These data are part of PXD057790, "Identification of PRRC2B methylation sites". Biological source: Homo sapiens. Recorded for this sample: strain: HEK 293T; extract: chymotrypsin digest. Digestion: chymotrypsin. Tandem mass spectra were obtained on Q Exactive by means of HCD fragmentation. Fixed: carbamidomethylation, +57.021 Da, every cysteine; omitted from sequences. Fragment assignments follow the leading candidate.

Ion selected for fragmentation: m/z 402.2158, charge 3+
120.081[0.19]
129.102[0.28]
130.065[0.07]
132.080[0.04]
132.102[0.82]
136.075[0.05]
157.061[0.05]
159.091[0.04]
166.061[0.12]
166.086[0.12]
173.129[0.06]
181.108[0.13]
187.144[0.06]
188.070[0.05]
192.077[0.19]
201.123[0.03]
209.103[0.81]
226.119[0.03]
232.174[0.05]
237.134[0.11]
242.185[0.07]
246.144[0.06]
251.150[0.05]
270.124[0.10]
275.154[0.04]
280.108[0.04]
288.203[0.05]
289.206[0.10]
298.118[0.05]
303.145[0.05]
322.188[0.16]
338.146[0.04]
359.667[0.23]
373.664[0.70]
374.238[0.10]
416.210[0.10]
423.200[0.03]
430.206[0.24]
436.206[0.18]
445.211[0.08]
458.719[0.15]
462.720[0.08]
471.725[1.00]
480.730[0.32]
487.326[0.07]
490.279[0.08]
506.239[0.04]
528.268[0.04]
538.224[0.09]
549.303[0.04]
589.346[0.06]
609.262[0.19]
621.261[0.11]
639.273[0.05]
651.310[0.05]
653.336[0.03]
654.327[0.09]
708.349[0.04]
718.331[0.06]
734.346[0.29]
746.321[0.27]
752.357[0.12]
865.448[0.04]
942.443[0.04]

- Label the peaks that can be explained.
  * 132.102 = y1
* 209.103 = b2
* 322.188 = b3
* 609.262 = b6
* 746.321 = b7
* 373.664 = b7^2+
* 430.206 = b8^2+
* 480.730 = b9^2+
* 865.448 = y8-H2O
* 942.443 = b9-H2O
* 471.725 = b9-H2O^2+
* 528.268 = b10-H2O^2+
* 181.108 = a2
* 718.331 = a7
* 251.150 = internal-HI
* 423.200 = internal-HIDG

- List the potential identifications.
  AHIDGDHLTLL
Estimated probability: 99%

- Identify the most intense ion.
  m/z 471.725, ion b9-H2O^2+, the first 9 residues (AHIDGDHLT), charge 2+ after loss of water.

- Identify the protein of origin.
  ATP-dependent RNA helicase DHX15 (DHX15, O43143), residues 618 to 628.